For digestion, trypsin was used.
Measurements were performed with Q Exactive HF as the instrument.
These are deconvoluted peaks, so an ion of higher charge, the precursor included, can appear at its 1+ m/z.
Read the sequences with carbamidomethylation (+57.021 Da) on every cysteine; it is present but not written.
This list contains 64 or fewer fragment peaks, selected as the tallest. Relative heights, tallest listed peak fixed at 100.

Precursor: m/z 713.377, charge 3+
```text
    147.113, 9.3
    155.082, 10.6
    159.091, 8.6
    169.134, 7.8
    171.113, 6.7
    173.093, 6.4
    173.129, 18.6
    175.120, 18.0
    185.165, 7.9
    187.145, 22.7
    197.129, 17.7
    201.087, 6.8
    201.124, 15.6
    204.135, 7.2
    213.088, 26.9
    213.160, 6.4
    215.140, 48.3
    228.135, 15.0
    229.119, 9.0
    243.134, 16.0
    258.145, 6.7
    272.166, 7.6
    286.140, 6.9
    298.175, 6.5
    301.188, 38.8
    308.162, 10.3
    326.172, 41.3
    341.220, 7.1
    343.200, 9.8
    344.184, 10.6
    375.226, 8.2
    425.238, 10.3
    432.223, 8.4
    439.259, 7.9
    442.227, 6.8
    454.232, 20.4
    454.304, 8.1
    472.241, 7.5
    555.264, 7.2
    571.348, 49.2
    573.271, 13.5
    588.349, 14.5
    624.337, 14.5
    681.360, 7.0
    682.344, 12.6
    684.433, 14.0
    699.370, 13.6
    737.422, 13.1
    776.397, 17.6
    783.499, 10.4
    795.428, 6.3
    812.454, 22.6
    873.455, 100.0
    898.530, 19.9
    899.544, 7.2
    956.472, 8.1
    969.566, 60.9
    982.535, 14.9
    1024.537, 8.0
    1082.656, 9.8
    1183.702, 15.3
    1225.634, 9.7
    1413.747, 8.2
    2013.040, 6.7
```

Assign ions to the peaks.
147.113 y(1), 204.135 y(2), 301.188 y(3), 776.397 y(8), 873.455 y(9), 343.200 b(4), 472.241 b(5), 699.370 b(7), 812.454 b(8), 1024.537 b(10), 308.162 y(6)-NH3^2+, 454.232 b(5)-H2O, 681.360 b(7)-H2O, 682.344 b(7)-NH3, 795.428 b(8)-NH3, 326.172 int LPD, 341.220 int INL, 439.259 int LPDL, 573.271 int PGSSIM

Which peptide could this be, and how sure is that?
TGLAEINLPDLQPGSSIMPGK 95%